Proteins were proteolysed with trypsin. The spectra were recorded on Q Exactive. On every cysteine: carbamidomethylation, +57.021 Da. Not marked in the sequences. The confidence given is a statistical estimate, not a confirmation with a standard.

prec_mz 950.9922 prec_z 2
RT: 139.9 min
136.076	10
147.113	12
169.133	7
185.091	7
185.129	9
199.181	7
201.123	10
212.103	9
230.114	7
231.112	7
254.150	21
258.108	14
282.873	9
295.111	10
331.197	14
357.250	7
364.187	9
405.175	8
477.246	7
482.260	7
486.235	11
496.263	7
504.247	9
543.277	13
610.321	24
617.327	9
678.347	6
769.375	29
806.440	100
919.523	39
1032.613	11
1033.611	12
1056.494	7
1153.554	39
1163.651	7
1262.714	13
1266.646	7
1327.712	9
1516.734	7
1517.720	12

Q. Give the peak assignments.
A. y1 = 147.113 | y3 = 331.197 | y5 = 543.277 | y7 = 769.375 | y9 = 1056.494 | y10 = 1153.554 | y11 = 1266.646 | y13 = 1516.734 | b3-H2O = 254.150 | b6-H2O = 617.327 | internal ISY = 364.187 | immonium Y = 136.076

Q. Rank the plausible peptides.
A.
* ASLISYLPTWPEPDPSK - 0.99

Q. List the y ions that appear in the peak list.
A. y1, y3, y5, y7, y9, y10, y11 and y13.